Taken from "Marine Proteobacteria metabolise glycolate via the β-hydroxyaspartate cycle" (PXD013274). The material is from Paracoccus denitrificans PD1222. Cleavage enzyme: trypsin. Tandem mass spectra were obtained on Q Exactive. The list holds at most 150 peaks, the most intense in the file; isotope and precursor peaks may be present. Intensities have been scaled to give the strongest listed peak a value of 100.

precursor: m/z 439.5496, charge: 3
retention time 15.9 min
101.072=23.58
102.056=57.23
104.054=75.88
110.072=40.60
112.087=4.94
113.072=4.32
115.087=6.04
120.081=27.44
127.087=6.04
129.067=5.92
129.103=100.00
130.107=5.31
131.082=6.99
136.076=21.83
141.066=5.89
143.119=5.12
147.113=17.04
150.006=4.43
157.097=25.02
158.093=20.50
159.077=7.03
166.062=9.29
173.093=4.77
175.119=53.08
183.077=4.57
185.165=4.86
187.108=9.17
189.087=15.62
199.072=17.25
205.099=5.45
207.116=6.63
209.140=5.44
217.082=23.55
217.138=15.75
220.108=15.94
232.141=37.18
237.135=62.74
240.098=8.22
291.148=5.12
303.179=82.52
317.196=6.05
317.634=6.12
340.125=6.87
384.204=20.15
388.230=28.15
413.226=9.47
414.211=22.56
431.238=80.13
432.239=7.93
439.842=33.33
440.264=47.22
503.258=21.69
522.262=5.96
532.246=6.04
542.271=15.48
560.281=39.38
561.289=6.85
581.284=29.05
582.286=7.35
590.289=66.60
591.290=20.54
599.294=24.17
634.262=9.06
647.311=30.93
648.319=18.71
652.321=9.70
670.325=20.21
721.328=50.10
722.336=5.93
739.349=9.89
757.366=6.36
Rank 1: VHFGGTASEQAGR, 99%
Mods: none
Calculated monoisotopic mass: 1315.6269 Da
Precursor error: +0.0 ppm
Cleavages seen: 9 of 12
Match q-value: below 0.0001
Protein's organism: Paracoccus denitrificans
Residues the ladder does not order: V1-H2, G4-T6
Peak labels:
303.18: y3
431.24: y4
237.14: b2
102.06: E immonium
175.12: y1
110.07: H immonium
560.28: y5
232.14: y2
647.31: y6
581.28: b6-18
120.08: F immonium
599.29: b6
101.07: Q immonium
217.08: internal-SE
414.21: y4-17
158.09: y1-17
670.33: b7
384.20: b3
648.32: y6 M+1
199.07: internal-SE-18
189.09: internal-SE-28
542.27: y5-18
739.35: b8-18
652.32: b7-18
413.23: y4-18
432.24: y4 M+1
582.29: b6-18 M+1
159.08: internal-GT
131.08: internal-GT-28
561.29: y5 M+1
757.37: b8
532.25: y11-17^2
129.07: internal-AG
141.07: internal-GT-18
205.10: internal-FG
209.14: a2
291.15: b6-18^2
112.09: R-17 immonium
173.09: internal-TA